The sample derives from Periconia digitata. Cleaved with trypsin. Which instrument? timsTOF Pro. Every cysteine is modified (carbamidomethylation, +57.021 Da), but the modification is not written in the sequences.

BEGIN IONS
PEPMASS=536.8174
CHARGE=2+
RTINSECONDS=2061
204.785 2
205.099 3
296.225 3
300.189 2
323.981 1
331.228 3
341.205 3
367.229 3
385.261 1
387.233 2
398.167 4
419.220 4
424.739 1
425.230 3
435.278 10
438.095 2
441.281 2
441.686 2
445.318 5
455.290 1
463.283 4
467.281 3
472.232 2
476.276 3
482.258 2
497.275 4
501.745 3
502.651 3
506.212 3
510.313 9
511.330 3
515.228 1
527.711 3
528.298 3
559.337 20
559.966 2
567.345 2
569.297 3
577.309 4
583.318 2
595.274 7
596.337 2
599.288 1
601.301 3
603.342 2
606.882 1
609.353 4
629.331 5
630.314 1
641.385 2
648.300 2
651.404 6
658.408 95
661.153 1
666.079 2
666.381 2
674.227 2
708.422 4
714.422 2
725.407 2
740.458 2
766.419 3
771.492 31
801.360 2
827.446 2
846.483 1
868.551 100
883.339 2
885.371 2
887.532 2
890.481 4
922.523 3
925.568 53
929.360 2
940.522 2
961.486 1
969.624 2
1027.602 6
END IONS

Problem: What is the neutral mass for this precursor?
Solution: Taking the proton mass 1.00728 off the m/z and then multiplying by 2 gives 1071.620 Da.

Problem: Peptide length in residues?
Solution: 10 amino acid residues.

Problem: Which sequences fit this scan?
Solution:
1. FGPIVDIIAK 0.99

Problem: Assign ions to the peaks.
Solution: 331.228 y3+ | 559.337 y5+ | 658.408 y6+ | 771.492 y7+ | 868.551 y8+ | 925.568 y9+ | 463.283 y9++ | 205.099 b2+ | 629.331 b6+ | 641.385 y6-NH3+ | 528.298 precursor-NH3++ | 367.229 int(GPIV) | 651.404 int(PIVDII)

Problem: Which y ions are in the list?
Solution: y3, y5, y6, y7, y8 and y9.

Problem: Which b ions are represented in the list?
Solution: b2 and b6.

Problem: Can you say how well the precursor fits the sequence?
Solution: Using the theoretical m/z of 536.8237, one obtains an error of -11.7 ppm.